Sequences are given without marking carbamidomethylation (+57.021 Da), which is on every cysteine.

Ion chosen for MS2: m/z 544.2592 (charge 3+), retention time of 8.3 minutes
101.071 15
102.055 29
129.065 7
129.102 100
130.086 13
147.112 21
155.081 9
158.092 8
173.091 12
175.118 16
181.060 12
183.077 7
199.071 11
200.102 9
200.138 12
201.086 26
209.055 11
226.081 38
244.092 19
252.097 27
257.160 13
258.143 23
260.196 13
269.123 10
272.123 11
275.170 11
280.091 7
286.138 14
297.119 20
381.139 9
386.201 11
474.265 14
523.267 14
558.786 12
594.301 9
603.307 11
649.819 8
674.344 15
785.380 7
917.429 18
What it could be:
1. ENAEAAKDQAEAQQK - 99%
Elemental formula: C65H107N21O28 | Backbone bonds with an ion: 10 of 14 | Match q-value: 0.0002
Annotation:
147.112  y(1)
275.170  y(2)
474.265  y(4)
603.307  y(5)
674.344  y(6)
917.429  y(8)
523.267  y(9)^2
558.786  y(10)^2
594.301  y(11)^2
244.092  b(2)
129.102  y(1)-H2O
130.086  y(1)-NH3
257.160  y(2)-H2O
258.143  y(2)-NH3
386.201  y(3)-NH3
785.380  y(7)-NH3
649.819  y(12)-H2O^2
226.081  b(2)-H2O
297.119  b(3)-H2O
102.055  a(1)
173.091  int. AE-CO
183.077  int. AE-H2O
200.102  int. QA
200.138  int. AK
201.086  int. AE
272.123  int. AEA
101.071  imm(Q)

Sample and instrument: Digestion was done with trypsin. The peptide ions were fragmented by HCD; the mass spectrometer was Q Exactive HF.